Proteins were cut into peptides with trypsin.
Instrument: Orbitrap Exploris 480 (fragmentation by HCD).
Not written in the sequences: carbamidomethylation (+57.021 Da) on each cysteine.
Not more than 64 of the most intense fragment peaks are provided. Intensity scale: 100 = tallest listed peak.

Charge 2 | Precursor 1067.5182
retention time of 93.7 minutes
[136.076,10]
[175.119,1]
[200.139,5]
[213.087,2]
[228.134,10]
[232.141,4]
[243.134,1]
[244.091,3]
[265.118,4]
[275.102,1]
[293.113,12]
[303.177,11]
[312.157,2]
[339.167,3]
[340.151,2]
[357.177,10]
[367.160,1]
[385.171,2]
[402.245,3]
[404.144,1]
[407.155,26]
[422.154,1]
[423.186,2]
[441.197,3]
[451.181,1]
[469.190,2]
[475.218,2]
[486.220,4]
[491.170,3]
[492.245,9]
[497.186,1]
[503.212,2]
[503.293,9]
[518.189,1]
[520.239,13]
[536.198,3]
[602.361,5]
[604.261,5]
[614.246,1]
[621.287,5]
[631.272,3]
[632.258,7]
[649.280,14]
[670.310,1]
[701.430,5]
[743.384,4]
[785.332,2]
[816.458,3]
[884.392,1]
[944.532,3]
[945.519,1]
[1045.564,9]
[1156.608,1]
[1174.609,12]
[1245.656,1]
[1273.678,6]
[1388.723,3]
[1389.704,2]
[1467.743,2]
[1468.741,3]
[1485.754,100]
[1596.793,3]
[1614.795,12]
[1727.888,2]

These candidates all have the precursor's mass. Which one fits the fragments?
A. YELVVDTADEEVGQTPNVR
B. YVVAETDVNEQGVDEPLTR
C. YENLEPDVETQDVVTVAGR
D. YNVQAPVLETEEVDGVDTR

YENLEPDVETQDVVTVAGR, option C. Count of matched b and y ions: 2 for A, 1 for B, 19 for C and 1 for D.

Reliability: 99%
Peak identities:
| m/z | ion |
|---|---|
| 1485.75 | y14 |
| 407.16 | b3 |
| 649.28 | b5 |
| 520.24 | b4 |
| 1174.61 | y11 |
| 293.11 | b2 |
| 1614.80 | y15 |
| 303.18 | y3 |
| 136.08 | immonium Y |
| 357.18 | int(ENL) |
| 228.13 | int(NL) |
| 492.25 | a4 |
| 1045.56 | y10 |
| 503.29 | y5 |
| 632.26 | b5-NH3 |
| 1273.68 | y12 |
| 701.43 | y7 |
| 602.36 | y6 |
| 200.14 | int(NL-CO) |
| 621.29 | a5 |
| 743.38 | y14^2 |
| 232.14 | y2 |
| 486.22 | int(ENLE) |
| 265.12 | a2 |
| 816.46 | y8 |
| 441.20 | int(EPDV) |
| 244.09 | int(EN) |
| 402.25 | y4 |
| 339.17 | int(ENL-H2O) |
| 631.27 | b5-H2O |
| 1468.74 | y14-NH3 |
| 1596.79 | y15-H2O |
| 312.16 | int(PDV) |
| 1727.89 | y16 |
| 213.09 | int(PD) |
| 1467.74 | y14-H2O |
| 503.21 | b4-NH3 |
| 175.12 | y1 |
| 275.10 | b2-H2O |
| 243.13 | int(LE) |
| 1156.61 | y11-H2O |